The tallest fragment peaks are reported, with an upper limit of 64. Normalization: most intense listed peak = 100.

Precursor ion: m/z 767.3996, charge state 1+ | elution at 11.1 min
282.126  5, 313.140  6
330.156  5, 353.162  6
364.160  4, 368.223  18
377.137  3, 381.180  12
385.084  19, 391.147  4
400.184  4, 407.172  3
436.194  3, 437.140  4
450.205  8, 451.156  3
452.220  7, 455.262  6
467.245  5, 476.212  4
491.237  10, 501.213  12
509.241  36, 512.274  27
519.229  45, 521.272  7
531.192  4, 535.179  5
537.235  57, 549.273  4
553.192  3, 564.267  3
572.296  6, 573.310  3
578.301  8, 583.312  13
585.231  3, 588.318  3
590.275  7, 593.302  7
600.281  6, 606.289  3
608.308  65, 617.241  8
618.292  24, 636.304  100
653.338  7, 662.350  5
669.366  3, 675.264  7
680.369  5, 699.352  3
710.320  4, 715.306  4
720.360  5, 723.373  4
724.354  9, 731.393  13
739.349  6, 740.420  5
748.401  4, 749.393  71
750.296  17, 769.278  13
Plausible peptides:
#1 SPAGSHVL	95%
Molecular formula: C33H54N10O11 | Calculated mass: 766.3974 Da | Error: -6.6 ppm | Bond coverage: 7 of 7 | Protein match: Nucleolar protein 9 (NOP9, Q86U38) | Residues: 520-527 | Neutral mass: 766.392 Da
Fragment ions: b4 313.140; y3 368.223; int(GSHV) 381.180; b5 400.184; int(PAGSH) 450.205; y4 455.262; a6 509.241; y5 512.274; b6-H2O 519.229; b6 537.235; int(PAGSHV) 549.273; y6 583.312; a7 608.308; b7-H2O 618.292; b7 636.304; y7-H2O 662.350; y7 680.369; prec-H2O 749.393

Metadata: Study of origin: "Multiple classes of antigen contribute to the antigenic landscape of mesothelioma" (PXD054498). This one is from Homo sapiens. Experimental condition: material: pleural effusion cells; clinical group: epithelioid malignant pleural mesothelioma; extract: HLA class I peptides (W6/32 immunoprecipitation). No enzymatic digestion preceded the measurement of these peptides. Data acquired on Bruker Daltonics timsTOF series.